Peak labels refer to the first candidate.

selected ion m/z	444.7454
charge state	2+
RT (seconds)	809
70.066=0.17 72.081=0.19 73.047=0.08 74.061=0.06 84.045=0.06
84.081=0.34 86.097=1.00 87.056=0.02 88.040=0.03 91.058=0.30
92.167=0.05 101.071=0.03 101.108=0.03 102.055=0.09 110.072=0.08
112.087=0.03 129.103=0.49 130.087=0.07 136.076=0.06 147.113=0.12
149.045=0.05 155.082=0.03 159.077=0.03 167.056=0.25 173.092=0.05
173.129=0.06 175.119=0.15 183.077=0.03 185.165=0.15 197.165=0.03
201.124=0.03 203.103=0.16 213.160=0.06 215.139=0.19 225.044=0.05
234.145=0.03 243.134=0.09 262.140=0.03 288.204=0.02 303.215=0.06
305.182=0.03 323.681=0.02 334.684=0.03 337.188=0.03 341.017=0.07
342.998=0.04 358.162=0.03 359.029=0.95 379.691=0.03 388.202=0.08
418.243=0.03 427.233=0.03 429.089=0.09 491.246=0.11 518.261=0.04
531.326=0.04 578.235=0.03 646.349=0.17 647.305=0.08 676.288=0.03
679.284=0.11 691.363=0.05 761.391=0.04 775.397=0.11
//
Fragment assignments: 147.11 is y1 +K, 303.22 is y2 +R, 418.24 is y3 +D, 531.33 is y4 +I, 646.35 is y5 +D, 323.68 is y5^2+, 775.40 is y6 +E, 388.20 is y6^2+, 243.13 is b2 +LE, 358.16 is b3 +D, 129.10 is y1-H2O, 130.09 is y1-NH3, 379.69 is y6-NH3^2+, 215.14 is a2, 84.05 is immonium E-H2O, 84.08 is immonium K-NH3, 86.10 is immonium L/I, 88.04 is immonium D, 101.11 is immonium K, 102.06 is immonium E, 112.09 is immonium R-NH3
Call: LEDIDRK [confident, 99%]
Mods: none | Calculated mass: 887.4712 Da | Error: +5.6 ppm | Explained intensity: 44% | Cleavages seen: 6 of 6 | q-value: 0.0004 | Precursor neutral mass: 887.476 Da

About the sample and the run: Taxon: Mus musculus. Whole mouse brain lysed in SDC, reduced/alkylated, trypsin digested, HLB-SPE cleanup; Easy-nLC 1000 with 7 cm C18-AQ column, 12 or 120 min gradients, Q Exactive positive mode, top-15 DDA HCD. Digestion: trypsin. Fragment spectra were generated by HCD and measured on Q Exactive.